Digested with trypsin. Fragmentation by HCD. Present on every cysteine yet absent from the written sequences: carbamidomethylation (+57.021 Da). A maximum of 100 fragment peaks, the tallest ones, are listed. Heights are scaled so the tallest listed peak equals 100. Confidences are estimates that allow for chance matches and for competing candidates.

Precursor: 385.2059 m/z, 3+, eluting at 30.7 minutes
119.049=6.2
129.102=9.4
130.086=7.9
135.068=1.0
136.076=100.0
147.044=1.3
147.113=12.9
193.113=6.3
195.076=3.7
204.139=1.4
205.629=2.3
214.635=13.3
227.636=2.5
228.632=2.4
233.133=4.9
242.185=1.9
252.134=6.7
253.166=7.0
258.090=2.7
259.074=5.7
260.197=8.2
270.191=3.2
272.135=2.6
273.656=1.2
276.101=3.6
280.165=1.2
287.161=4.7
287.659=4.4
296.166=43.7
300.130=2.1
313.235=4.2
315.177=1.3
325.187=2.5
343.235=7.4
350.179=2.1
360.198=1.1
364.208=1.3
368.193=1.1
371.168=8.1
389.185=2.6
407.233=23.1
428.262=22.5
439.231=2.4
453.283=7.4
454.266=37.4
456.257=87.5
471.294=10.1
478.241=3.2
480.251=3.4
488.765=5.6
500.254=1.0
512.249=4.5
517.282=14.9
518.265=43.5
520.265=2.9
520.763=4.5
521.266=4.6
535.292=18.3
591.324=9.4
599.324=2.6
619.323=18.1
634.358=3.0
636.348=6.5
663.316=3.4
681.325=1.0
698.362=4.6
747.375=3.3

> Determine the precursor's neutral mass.
1152.596 Da; that is (m/z − 1.00728) times 3.

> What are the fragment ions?
147.113 y1 +K | 260.197 y2 +L | 407.233 y3 +M[Oxidation] | 535.292 y4 +Q | 520.763 y8^2+ | 270.191 b2 +IR | 193.113 b3^2+ +D | 456.257 b4 +A | 228.632 b4^2+ | 619.323 b5 +Y | 747.375 b6 +Q | 129.102 y1-H2O | 130.086 y1-NH3 | 242.185 y2-H2O | 343.235 y3-CH4SO | 471.294 y4-CH4SO | 517.282 y4-H2O | 518.265 y4-NH3 | 634.358 y5-CH4SO | 681.325 y5-NH3 | 488.765 y8-CH4SO^2+ | 512.249 y8-NH3^2+ | 253.166 b2-NH3 | 368.193 b3-NH3 | 439.231 b4-NH3 | 428.262 a4 | 591.324 a5 | 272.135 internal RD | 276.101 internal QM[Oxidation] | 389.185 internal QM[Oxidation]L | 136.076 immonium Y | 521.266 y8^2+ isotope

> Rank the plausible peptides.
IRDAYQM[Oxidation]LK
Chance of being right: 0.99

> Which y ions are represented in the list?
y1, y2, y3, y4 and y8.

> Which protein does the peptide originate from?
ADP-ribosylation factor-binding protein GGA2 (GGA2, Q9UJY4), residues 148 to 156.

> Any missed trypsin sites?
The count is 1, after R2.

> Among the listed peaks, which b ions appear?
b2, b3, b4, b5 and b6.